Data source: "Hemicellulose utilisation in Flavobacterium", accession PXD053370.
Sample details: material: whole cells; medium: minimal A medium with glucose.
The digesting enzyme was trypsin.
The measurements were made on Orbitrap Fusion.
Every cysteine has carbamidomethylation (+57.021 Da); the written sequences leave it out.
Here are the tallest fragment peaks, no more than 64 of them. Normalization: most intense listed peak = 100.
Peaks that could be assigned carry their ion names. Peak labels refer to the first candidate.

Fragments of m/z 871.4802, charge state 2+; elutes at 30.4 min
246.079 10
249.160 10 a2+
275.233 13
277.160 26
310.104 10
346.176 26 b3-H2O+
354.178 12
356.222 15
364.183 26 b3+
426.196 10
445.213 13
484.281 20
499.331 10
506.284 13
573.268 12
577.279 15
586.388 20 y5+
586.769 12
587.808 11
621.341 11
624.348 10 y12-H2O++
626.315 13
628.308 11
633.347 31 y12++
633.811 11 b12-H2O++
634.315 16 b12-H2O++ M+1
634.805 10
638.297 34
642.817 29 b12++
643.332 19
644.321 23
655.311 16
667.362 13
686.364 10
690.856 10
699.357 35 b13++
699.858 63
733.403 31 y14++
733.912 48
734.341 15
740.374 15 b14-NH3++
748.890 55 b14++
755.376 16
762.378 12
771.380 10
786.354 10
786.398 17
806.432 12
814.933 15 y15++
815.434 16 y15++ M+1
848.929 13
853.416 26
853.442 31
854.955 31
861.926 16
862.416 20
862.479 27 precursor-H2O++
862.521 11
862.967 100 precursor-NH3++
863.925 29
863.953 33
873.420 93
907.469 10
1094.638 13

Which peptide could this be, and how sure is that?
1. LYSIGNHSGNIQLVVK, 0.99

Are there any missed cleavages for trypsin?
Missed sites: 0.